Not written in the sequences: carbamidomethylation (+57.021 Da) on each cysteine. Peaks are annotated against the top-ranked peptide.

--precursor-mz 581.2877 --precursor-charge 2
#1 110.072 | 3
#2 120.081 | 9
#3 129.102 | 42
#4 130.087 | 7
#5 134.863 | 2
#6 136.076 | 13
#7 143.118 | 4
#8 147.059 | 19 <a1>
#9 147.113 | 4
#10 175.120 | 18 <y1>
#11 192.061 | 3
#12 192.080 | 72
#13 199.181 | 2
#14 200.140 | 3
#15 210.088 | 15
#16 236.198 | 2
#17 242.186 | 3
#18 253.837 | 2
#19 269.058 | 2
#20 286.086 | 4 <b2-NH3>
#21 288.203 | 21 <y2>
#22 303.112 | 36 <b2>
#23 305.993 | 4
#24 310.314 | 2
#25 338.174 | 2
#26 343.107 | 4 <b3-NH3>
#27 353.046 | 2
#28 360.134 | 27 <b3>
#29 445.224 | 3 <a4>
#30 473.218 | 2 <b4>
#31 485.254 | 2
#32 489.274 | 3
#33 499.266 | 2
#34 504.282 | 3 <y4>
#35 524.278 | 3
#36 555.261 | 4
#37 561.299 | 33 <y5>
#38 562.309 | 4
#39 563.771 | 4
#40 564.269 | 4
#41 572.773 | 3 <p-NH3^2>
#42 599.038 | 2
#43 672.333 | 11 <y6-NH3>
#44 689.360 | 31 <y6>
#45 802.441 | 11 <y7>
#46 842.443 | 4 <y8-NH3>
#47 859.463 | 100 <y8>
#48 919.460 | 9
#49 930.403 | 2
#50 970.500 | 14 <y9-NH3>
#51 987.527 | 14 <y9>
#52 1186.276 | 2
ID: [Carbamyl]-MQGLQGSEIR
Estimated confidence: highly likely, 85%
Mods: carbamylation on the N-terminus
Theoretical neutral mass: 1160.5608 Da
Backbone bonds with an ion: 8 of 9
From protein: Aminotransferase (CD630_36640, Q181R8)
Species: Clostridioides difficile
Neutral mass: 1160.561 Da

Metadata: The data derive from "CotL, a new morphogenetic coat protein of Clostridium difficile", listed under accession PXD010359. Biological source: Clostridioides difficile 630. Proteins were subjected to digestion with trypsin. The instrument in this experiment was Q Exactive HF; ions were fragmented by HCD.